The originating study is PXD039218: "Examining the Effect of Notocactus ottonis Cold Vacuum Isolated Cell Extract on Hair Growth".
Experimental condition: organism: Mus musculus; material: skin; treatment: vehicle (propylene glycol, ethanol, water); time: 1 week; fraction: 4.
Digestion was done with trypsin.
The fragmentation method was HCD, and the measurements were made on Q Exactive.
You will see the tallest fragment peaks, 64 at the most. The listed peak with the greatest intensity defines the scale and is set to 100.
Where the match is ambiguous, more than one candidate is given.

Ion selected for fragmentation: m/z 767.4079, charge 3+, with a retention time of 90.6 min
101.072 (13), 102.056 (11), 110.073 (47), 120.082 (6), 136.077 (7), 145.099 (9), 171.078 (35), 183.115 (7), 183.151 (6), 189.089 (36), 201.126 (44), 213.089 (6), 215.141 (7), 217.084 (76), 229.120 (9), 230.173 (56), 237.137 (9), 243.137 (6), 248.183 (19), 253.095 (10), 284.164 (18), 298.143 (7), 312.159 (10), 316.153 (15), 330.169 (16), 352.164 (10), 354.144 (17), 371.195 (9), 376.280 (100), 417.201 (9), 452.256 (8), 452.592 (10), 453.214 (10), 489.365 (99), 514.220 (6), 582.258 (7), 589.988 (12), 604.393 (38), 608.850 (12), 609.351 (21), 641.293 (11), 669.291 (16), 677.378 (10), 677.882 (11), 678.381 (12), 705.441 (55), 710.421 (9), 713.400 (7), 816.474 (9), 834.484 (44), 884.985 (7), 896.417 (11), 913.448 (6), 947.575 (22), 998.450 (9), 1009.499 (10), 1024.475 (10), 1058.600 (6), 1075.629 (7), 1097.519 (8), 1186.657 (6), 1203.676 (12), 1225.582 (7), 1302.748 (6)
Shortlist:
- TDLSDLTDHVQQLETDLK(+229.16): 99%
Modifications: a TMT 6/10/11-plex tag on K18 | Elemental formula: C95[13C]4H163N24[15N]O37 | Theoretical neutral mass: 2299.1746 Da | Bond coverage: 13 of 17 | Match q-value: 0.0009 | Order taken from the database: T1-D2, L6-H9
Fragment ions: 101.072 (imm Q), 102.056 (imm E), 110.073 (imm H), 183.115 (internal LS-H2O), 189.089 (a2), 201.126 (internal LS), 215.141 (internal LT), 217.084 (b2), 229.120 (internal DL), 230.173 (intact tag), 237.137 (internal HV), 243.137 (internal LE), 253.095 (internal DH), 298.143 (internal DLS-H2O), 312.159 (b3-H2O), 316.153 (internal DLS), 330.169 (b3), 352.164 (internal DHV), 354.144 (internal TDH), 371.195 (internal QLE), 376.280 (y1), 417.201 (b4), 453.214 (internal TDHV), 489.365 (y2), 514.220 (b5-H2O), 604.393 (y3), 705.441 (y4), 816.474 (y5-H2O), 834.484 (y5), 884.985 (y13²⁺), 947.575 (y6), 998.450 (b9), 1058.600 (y7-NH3), 1075.629 (y7), 1097.519 (b10), 1186.657 (y8-NH3), 1203.676 (y8), 1225.582 (b11), 1302.748 (y9)